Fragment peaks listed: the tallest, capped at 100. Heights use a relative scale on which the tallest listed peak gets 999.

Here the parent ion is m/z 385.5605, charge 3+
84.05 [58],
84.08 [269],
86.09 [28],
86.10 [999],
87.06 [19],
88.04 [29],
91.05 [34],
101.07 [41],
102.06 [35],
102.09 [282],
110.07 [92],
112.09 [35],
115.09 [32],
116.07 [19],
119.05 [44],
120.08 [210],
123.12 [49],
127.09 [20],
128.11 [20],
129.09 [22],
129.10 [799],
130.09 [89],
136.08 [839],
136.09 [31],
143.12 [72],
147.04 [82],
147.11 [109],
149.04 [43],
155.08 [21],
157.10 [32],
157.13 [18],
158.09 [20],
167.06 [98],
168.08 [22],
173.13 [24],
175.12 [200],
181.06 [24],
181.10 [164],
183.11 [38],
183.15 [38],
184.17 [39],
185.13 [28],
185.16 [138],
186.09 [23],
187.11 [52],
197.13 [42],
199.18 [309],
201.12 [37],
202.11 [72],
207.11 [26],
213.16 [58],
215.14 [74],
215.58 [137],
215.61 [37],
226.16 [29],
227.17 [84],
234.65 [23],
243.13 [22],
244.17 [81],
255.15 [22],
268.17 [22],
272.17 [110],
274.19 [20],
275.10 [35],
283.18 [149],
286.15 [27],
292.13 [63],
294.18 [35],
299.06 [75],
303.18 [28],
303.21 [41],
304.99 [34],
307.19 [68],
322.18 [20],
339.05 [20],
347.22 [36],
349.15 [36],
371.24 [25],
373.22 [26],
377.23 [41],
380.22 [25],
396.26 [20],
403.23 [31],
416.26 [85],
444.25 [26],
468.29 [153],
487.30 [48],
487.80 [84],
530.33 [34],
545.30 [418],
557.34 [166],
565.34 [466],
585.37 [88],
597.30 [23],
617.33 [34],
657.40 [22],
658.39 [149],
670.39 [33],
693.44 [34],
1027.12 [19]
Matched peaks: imm(L/I) (86.10) | imm(Y) (136.08) | y5 (565.34) | imm(K-NH3) (84.08) | y1 (175.12) | y4 (468.29) | y5²⁺ (283.18) | y2 (272.17) | y9-NH3²⁺ (487.80) | b2 (292.13) | imm(Q-NH3) (84.05) | imm(Q) (101.07) | b3 (349.15) | y6²⁺ (347.22) | imm(R-NH3) (112.09) | internal-PPV (294.18) | b2-NH3 (275.10) | y6 (693.44) | y3 (371.24) | y4²⁺ (234.65) | y2-NH3 (255.15) | y1-NH3 (158.09)
Rank 1: YQGIKPPVPR
Conf.: confident
Also possible: none
PTMs: none; Monoisotopic mass: 1153.6608 Da; Intensity explained: 40%; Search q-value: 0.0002; Observed mass: 1153.660 Da; Order not fixed by the main ion series: Y1-Q2

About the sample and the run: The proteins underwent trypsin digestion. Precursors were fragmented using HCD; instrument: Q Exactive HF-X.